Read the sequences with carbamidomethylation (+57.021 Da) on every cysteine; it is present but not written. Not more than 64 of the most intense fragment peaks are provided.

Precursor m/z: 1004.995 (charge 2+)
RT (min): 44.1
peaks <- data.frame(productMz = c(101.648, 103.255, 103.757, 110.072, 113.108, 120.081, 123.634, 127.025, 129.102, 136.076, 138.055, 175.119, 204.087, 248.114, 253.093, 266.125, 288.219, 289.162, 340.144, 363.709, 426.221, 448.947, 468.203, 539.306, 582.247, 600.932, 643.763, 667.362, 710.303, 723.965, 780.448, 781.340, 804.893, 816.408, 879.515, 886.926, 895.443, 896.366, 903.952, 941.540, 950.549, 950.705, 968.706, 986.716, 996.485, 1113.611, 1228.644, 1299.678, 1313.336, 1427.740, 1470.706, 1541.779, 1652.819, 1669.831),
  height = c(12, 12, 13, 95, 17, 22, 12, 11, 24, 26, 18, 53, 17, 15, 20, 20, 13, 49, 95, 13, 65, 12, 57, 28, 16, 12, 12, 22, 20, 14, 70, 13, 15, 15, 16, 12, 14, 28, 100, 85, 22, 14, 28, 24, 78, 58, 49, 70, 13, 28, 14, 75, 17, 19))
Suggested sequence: MAHQNQADYAVLQLHGGR
Reliability: confident, 99%
Modifications: none | Elemental formula: C85H133N29O26S | Calculated mass: 2007.9697 Da | Cleavages seen: 15 of 17 | Source protein: Laminin subunit alpha-1 (LAMA1, P25391) | Residues: 2755-2772 | Species: Homo sapiens | Observed mass: 2007.975 Da | Order not shown by the fragments: M1-A2
Peak assignments:
  110.072 H immonium
  136.076 Y immonium
  175.119 y1
  266.125 HQ internal
  289.162 y3
  340.144 b3
  426.221 y4
  468.203 b4
  539.306 y5
  582.247 b5
  667.362 y6
  710.303 b6
  780.448 y7
  781.340 b7
  879.515 y8
  895.443 y16-NH3^2
  896.366 b8
  903.952 y16^2
  950.549 y9
  996.485 prec-NH3^2
  1113.611 y10
  1228.644 y11
  1299.678 y12
  1427.740 y13
  1541.779 y14
  1652.819 y15-NH3
  1669.831 y15

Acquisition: Taxonomy: Homo sapiens. The sample: material: kidney tissue; method: LC-MS/MS, Q Exactive HF. These are HCD spectra.